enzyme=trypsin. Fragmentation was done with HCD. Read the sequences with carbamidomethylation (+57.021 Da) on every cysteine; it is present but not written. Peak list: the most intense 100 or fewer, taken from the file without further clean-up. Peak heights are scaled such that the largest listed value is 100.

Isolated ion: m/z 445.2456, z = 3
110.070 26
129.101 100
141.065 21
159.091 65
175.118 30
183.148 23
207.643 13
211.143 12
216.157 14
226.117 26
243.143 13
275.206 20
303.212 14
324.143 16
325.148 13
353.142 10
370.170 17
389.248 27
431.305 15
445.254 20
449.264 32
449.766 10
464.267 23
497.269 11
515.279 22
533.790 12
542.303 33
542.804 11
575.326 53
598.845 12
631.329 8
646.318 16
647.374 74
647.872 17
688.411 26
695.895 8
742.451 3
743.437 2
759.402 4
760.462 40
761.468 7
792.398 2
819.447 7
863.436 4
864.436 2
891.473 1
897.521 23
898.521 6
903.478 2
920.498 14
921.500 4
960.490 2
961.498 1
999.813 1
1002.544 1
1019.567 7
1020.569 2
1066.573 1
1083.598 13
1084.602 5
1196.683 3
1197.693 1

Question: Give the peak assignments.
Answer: 129.101 -> y1-H2O; 159.091 -> imm W; 275.206 -> y2; 389.248 -> y3; 497.269 -> b5-H2O; 515.279 -> b5; 542.303 -> int LWNK; 575.326 -> y4; 646.318 -> b6; 688.411 -> y5; 759.402 -> b7; 819.447 -> y6; 903.478 -> y7-NH3; 920.498 -> y7; 921.500 -> y7+i; 1002.544 -> y8-NH3; 1019.567 -> y8; 1020.569 -> y8+i

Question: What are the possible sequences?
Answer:
- ADKVTMLWNKK, very high, 99%